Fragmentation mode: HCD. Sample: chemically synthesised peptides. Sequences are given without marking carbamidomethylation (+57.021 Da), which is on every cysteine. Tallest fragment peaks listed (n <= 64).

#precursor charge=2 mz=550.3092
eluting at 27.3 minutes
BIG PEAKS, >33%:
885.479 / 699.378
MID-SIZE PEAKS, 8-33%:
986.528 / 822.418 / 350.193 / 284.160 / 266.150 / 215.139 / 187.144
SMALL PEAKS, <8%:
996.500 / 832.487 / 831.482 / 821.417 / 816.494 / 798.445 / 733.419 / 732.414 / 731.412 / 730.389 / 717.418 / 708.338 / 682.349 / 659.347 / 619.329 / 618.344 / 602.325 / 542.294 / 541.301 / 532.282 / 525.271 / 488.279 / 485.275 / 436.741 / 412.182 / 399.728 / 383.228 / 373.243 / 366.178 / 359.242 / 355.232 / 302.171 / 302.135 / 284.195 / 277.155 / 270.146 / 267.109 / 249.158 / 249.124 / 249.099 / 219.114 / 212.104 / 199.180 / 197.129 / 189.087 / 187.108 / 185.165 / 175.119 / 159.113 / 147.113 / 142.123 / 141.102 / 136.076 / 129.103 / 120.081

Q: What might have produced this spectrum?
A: ITSVPNEALR, probability 99%

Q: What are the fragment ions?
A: internal SV-CO = 159.113 | y1 = 175.119 | internal SV = 187.108 | a2 = 187.144 | internal TS = 189.087 | b2-H2O = 197.129 | internal PN = 212.104 | b2 = 215.139 | b3-H2O = 284.160 | b3 = 302.171 | y6++ = 350.193 | y3 = 359.242 | b4-H2O = 383.228 | y7++ = 399.728 | internal PNEA = 412.182 | y4 = 488.279 | internal PNEAL = 525.271 | precursor-H2O++ = 541.301 | y5 = 602.325 | y6-NH3 = 682.349 | y6 = 699.378 | y7 = 798.445 | y8 = 885.479 | y9 = 986.528

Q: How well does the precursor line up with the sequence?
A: Calculated m/z 550.3089 implies an error of +0.5 ppm.

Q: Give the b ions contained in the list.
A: b2 and b3.